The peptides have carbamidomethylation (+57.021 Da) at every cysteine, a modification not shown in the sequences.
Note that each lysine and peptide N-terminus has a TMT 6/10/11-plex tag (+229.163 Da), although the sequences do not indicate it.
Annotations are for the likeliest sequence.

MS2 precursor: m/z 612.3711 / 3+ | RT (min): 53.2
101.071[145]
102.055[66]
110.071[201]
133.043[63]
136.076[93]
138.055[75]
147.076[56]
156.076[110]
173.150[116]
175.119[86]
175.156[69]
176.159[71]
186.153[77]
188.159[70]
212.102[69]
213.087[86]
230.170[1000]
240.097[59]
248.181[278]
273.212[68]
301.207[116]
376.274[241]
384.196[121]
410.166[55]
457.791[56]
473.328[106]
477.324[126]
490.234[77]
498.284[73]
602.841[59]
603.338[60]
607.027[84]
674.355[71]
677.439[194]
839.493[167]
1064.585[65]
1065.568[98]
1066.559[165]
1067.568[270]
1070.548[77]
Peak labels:
immonium E: 102.055
immonium Y: 136.076
whole tag: 230.170
y1: 376.274
b4++: 457.791
y2: 473.328
Match: TKPEYERPK
Conf.: 0.65
Measured neutral mass: 1834.091 Da

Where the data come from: Sample organism: Equus caballus. Recorded for this sample: material: saliva; mixed conditions: acute abdominal disease and healthy horses with pooled internal standard. The protease used was trypsin. For these measurements the instrument was Q Exactive Plus.